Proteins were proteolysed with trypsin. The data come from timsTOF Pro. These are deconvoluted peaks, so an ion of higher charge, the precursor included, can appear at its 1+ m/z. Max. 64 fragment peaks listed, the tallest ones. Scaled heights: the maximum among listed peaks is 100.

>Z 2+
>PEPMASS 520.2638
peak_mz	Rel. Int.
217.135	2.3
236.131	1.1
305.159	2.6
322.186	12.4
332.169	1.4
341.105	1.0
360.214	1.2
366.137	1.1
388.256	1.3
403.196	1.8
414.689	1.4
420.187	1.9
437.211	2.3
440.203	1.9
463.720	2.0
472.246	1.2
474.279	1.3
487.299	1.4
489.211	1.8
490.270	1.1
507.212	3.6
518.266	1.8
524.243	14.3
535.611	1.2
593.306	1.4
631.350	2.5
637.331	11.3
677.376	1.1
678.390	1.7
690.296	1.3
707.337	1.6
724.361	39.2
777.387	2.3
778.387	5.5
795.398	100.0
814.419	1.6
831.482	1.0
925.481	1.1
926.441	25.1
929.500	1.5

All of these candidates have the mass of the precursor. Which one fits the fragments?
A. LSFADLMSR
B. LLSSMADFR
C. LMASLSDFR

C, peptide LMASLSDFR. Ion types: b and y; matched: 3 for A, 4 for B and 9 for C.

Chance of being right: 99%
Peak assignments:
a2 217.135
y2-NH3 305.159
y2 322.186
b4 403.196
y3-NH3 420.187
y3 437.211
y8^2 463.720
y4-NH3 507.212
y4 524.243
y5 637.331
y6-NH3 707.337
y6 724.361
y7-H2O 777.387
y7 795.398
y8 926.441